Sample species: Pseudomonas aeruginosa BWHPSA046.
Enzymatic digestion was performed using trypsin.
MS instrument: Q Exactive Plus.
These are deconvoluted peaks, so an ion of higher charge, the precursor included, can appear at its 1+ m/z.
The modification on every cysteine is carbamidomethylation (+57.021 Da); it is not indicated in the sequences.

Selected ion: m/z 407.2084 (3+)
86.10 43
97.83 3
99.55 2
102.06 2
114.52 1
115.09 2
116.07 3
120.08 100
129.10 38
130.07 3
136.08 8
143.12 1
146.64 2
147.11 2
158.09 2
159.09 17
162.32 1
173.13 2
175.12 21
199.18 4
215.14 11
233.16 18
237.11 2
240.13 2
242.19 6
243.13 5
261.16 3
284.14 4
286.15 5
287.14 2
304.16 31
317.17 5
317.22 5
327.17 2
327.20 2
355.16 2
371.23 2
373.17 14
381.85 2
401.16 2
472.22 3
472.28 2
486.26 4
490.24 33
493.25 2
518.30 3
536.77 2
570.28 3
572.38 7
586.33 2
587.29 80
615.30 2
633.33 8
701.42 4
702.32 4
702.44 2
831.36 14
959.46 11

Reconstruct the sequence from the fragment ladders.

The precursor's neutral mass is 1218.603 Da, given m/z 407.2084 and charge 3+.

y-ion ladder, read starting at the C-terminus, from H2O plus a proton (19.018):
y1 175.12: +156.10 = R
y2 304.16: +129.04 = E
y3 490.24: +186.08 = W
y4 587.29: +97.05 = P
y5 702.32: +115.03 = D
y6 831.36: +129.04 = E
y7 959.46: +128.10 = K
Whole peptide (MH+) minus the last y ion: 260.15 = a gap that could be F + L/I

b ions in order from the N-terminus, measured from a proton (1.007):
b2 261.16: +260.15 = a gap that could be F + L/I
b4 518.30: +257.14 = a gap that could be E + K, or R + T
b5 633.33: +115.03 = D

Putting the steps together: {260.15}KEDPWER. This is not a full sequence.

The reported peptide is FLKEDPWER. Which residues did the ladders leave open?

260.15 = FL (calculated 260.152)
The whole peptide comes to 1218.603 Da, against 1218.603 measured.

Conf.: 99%
Fragment annotation:
* 120.08 = imm. F
* 587.29 = y4
* 86.10 = imm. L/I
* 490.24 = y3
* 304.16 = y2
* 175.12 = y1
* 233.16 = a2
* 159.09 = imm. W
* 831.36 = y6
* 373.17 = int KED
* 959.46 = y7
* 633.33 = b5
* 242.19 = int LK
* 286.15 = y2-H2O
* 317.17 = b5++
* 284.14 = int PW
* 486.26 = int LKED
* 702.32 = y5
* 518.30 = b4
* 261.16 = b2
* 287.14 = y2-NH3
* 371.23 = int LKE
* 158.09 = y1-NH3
* 536.77 = y8++
* 355.16 = int KED-H2O
* 237.11 = y3-NH3++
* 102.06 = imm. E